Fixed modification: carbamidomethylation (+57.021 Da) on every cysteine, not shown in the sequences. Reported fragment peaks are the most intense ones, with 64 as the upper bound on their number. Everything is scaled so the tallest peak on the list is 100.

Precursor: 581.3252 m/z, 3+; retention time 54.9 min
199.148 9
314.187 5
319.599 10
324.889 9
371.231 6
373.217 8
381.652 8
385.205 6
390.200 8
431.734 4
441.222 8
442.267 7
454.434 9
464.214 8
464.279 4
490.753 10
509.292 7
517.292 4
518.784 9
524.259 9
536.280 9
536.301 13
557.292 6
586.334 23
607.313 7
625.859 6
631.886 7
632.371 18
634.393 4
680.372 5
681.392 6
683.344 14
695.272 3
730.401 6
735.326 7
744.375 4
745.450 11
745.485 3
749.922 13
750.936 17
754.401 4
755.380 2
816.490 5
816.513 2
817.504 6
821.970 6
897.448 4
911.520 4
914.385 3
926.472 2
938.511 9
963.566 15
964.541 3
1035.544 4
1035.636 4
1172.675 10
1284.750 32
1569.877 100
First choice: TAADVIHAFALPAFGLK
Certainty: 0.99
Not ruled out: none in contention
Mods: none | Precursor error: -1.4 ppm | Intensity explained: 44% | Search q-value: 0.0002 | Source protein: Cytochrome c oxidase subunit 2 (coxB, A0A0H3CF54) | Protein's organism: Caulobacter vibrioides | Cleavage: one end was not made by the enzyme | Order not fixed by the main ion series: T1-A2, D4-V5, H7-A8, P12-A13, F14-K17
Peak annotations:
199.148 9 none
314.187 5 none
319.599 10 none
324.889 9 none
371.231 6 none
373.217 8 none
381.652 8 none
385.205 6 none
390.200 8 b8^2+
431.734 4 none
441.222 8 none
442.267 7 none
454.434 9 none
464.214 8 none
464.279 4 y4
490.753 10 none
509.292 7 y10-NH3^2+
517.292 4 none
518.784 9 none
524.259 9 none
536.280 9 none
536.301 13 none
557.292 6 none
586.334 23 y11^2+
607.313 7 none
625.859 6 none
631.886 7 none
632.371 18 y6
634.393 4 none
680.372 5 none
681.392 6 none
683.344 14 none
695.272 3 none
730.401 6 none
735.326 7 none
744.375 4 none
745.450 11 y7
745.485 3 none
749.922 13 y14^2+
750.936 17 none
754.401 4 none
755.380 2 none
816.490 5 y8
816.513 2 none
817.504 6 none
821.970 6 none
897.448 4 none
911.520 4 none
914.385 3 none
926.472 2 b9
938.511 9 none
963.566 15 y9
964.541 3 none
1035.544 4 none
1035.636 4 none
1172.675 10 none
1284.750 32 y12
1569.877 100 y15

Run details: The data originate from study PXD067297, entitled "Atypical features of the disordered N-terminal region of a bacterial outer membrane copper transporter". The sample was obtained from Caulobacter vibrioides NA1000. Recorded for this sample: strain: NA1000; medium: PYE. Protease used: trypsin. Mass spectrometer: timsTOF Pro.